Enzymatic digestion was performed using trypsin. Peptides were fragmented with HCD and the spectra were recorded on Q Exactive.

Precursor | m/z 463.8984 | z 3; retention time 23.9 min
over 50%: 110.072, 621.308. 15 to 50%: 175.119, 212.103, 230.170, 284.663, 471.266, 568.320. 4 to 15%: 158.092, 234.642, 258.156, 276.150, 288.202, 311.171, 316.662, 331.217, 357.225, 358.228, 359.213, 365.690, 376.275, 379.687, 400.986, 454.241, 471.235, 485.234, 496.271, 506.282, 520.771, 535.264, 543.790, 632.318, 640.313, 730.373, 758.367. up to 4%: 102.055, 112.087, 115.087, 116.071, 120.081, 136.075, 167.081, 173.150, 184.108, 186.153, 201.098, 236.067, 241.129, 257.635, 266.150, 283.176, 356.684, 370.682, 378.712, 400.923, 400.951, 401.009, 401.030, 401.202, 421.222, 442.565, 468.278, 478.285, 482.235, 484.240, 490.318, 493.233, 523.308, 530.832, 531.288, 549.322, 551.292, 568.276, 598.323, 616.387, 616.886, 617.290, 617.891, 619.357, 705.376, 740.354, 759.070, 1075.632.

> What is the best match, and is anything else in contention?
1) [TMT6plex]-EFDHPNVM[Oxidation]R | 0.99

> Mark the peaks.
imm(E) (102.055), imm(H) (110.072), imm(R-NH3) (112.087), imm(F) (120.081), y1-NH3 (158.092), y1 (175.119), internal PN-CO (184.108), internal PN (212.103), cleaved tag (230.170), y2-CH4SO (258.156), y5-CH4SO^2 (284.663), internal PNV (311.171), y5^2 (316.662), a1 (331.217), y3-CH4SO (357.225), b1 (359.213), b4-H2O^2 (370.682), b4^2 (379.687), y3 (421.222), parent-CH4SO^3 (442.565), y4-CH4SO (471.266), a2 (478.285), b6^2 (485.234), b2 (506.282), y4 (535.264), y5-CH4SO (568.320), b3 (621.308), y5 (632.318), y6-CH4SO (705.376), a4 (730.373), b4-H2O (740.354), b4 (758.367)

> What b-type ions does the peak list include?
b1, b2, b3, b4 and b6.

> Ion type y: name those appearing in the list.
y1, y3, y4 and y5.

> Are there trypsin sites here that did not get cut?
There are none.